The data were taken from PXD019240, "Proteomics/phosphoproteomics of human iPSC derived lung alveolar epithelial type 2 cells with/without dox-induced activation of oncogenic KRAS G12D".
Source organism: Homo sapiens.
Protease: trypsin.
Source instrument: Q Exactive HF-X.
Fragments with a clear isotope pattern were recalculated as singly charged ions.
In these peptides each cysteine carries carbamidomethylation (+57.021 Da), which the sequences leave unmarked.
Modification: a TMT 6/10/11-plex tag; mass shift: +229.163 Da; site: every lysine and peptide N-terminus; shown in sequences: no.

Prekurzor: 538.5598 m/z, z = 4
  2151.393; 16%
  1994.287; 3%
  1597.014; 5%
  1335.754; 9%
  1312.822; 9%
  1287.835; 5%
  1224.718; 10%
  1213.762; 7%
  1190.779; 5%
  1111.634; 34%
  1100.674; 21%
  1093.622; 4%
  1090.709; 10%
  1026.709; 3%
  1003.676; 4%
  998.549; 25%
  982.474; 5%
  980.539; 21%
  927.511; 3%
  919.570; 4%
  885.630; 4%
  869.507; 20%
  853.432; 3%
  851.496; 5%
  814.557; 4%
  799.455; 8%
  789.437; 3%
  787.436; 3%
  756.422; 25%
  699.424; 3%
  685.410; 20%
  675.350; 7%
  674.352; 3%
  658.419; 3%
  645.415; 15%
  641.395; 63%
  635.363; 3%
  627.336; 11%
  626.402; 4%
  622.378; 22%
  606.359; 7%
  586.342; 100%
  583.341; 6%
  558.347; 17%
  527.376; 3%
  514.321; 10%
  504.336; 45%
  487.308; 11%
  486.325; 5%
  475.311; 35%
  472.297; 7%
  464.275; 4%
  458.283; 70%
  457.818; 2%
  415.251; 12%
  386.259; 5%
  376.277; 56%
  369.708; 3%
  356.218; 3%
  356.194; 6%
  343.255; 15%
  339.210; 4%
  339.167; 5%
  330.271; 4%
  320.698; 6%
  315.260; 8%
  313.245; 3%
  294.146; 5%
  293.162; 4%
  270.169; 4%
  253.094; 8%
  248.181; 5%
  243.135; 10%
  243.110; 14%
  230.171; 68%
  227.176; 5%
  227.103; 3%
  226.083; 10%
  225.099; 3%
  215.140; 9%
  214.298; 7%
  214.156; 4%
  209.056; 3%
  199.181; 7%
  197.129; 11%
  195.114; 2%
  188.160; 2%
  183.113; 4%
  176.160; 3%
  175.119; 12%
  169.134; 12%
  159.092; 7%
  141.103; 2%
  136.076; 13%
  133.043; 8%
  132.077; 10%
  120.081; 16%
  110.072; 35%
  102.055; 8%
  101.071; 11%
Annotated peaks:
immonium Q	101.071
immonium E	102.055
immonium H	110.072
int. LL-CO	199.181
int. LE-CO	215.140
int. DH-CO	225.099
int. LL	227.176
intact tag	230.171
int. NQ	243.110
int. LE	243.135
int. DH	253.094
a1	315.260
b1	343.255
int. NQL	356.194
int. LLE	356.218
y4-H2O++	369.708
y1	376.277
b2	458.283
y2-H2O	486.325
y2-NH3	487.308
y2	504.336
a3	558.347
b3	586.342
y3	641.395
b4	685.410
y4	756.422
b5	799.455
y5-H2O	851.496
y5	869.507
b6	927.511
y6-H2O	980.539
y6	998.549
y7-H2O	1093.622
y7	1111.634
y8	1224.718
y9-NH3	1335.754
Interpretation: IDQVNQLLELDHQK, 0.99
Chemical formula: C89[13C]8H161N23[15N]2O29
Error: -0.0 ppm
Bond coverage: 13 of 13
Source protein: COP9 signalosome complex subunit 2 (COPS2, P61201)
Protein positions: 402-415
Organism: Homo sapiens
Observed mass: 2150.210 Da
Residues the ladder does not order: none